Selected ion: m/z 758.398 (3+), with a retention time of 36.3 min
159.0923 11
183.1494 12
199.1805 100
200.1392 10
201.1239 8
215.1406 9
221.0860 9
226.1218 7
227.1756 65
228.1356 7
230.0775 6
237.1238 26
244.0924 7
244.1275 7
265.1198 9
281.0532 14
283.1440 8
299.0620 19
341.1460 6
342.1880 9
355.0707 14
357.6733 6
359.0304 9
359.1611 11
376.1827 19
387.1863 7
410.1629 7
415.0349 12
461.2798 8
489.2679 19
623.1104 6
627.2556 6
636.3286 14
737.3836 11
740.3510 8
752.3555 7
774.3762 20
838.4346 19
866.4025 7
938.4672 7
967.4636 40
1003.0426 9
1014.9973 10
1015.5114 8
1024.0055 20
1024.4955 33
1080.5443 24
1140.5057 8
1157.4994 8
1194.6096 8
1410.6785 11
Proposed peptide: ILLGDTLHDTNIETTFLNDK
ID confidence: 0.99
Mods: none | Molecular formula: C100H161N25O35 | Calculated monoisotopic mass: 2272.1587 Da | Intensity explained: 59% | Observed mass: 2272.172 Da
Explained peaks:
mz,ion
199.1805,a2+
227.1756,b2+
967.4636,y8+
1080.5443,y9+
774.3762,y13++
1024.0055,y18++
838.4346,y7+
489.2679,y4+
376.1827,y3+
636.3286,y5+
359.1611,y3-NH3+
737.3836,y6+
1410.6785,y12+
1014.9973,y18-H2O++
200.1392,NI-CO internal
215.1406,TL internal
1194.6096,y10+
228.1356,NI internal
387.1863,LGDT internal
244.1275,y2-H2O+
230.0775,ND internal

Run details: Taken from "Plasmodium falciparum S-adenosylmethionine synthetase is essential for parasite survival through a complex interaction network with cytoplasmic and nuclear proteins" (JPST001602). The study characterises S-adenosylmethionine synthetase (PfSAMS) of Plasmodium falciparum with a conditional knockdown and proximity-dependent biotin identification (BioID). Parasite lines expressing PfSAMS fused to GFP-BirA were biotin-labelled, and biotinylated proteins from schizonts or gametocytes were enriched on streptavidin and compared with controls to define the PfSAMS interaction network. The sample: organism: Plasmodium falciparum; strain: NF54; extract: streptavidin pull-down of biotinylated proteins; method: nanoLC-MS/MS Orbitrap Exploris 480 DDA positive mode. The digesting enzyme was trypsin. Fragmented using HCD.